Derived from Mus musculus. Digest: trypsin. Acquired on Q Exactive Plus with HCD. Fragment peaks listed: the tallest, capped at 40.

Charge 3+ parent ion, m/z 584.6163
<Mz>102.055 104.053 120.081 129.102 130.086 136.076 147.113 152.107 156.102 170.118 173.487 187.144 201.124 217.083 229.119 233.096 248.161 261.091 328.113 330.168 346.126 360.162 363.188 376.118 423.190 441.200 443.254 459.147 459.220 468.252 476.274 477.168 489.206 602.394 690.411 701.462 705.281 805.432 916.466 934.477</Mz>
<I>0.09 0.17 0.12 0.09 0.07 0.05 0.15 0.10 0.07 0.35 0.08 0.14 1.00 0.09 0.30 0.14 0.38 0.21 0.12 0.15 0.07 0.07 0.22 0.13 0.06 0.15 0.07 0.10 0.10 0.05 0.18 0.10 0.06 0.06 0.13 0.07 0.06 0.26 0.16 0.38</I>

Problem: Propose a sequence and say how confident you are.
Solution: DIMEDTIEDK(+86.04)LDTK
Confidence in the match: good

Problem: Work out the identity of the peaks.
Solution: 102.06 (immonium E); 104.05 (immonium M); 129.10 (y1-H2O); 130.09 (y1-NH3); 147.11 (y1); 201.12 (a2); 217.08 (internal DT); 229.12 (b2); 233.10 (internal ME-CO); 248.16 (y2); 261.09 (internal ME); 328.11 (internal EDT-H2O); 330.17 (internal DK(+86.04)); 346.13 (internal EDT); 360.16 (b3); 363.19 (y3); 376.12 (internal MED); 443.25 (internal DK(+86.04)L); 476.27 (y4); 477.17 (internal MEDT); 489.21 (b4); 690.41 (y5); 705.28 (b6); 805.43 (y6); 916.47 (y7-H2O); 934.48 (y7)

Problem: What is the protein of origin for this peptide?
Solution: Syntaxin-binding protein 1 (Stxbp1, O08599), residues 484 to 497.

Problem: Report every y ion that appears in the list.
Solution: y1, y2, y3, y4, y5, y6 and y7.